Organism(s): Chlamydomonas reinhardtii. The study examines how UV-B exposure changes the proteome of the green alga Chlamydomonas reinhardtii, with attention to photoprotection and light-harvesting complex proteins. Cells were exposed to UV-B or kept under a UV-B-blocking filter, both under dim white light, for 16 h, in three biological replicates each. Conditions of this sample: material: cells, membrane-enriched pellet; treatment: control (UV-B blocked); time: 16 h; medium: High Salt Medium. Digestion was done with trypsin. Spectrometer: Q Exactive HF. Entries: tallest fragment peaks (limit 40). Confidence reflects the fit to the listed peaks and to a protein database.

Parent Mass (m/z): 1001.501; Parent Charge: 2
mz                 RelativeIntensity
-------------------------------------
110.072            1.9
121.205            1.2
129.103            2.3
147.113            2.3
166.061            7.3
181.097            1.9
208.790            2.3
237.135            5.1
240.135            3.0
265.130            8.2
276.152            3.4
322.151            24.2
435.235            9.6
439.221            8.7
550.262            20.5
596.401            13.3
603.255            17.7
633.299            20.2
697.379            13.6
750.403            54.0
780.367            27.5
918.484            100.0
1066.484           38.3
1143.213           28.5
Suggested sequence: [Formyl]-HVGIDTFGASAPAPTLYEK 90%
Modifications: formylation on the N-terminus | Calculated monoisotopic mass: 2000.9844 Da | Explained intensity: 72% | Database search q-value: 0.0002 | Protein: transketolase (CHLRE_02g080200v5, A8IAN1) | Position in protein: 682-700 | Observed mass: 2000.987 Da | Stretches of unproven order: T6-A11, P12-A13, P14-L16
Peak assignments:
110.07 Imm-H
129.10 y(1)-H2O
147.11 y(1)
166.06 b(1)
237.14 a(2)
240.14 internal APA
265.13 b(2)
276.15 y(2)
322.15 b(3)
435.24 b(4)
439.22 y(3)
550.26 b(5)
633.30 b(6)-H2O
750.40 y(6)
780.37 b(7)-H2O
918.48 y(8)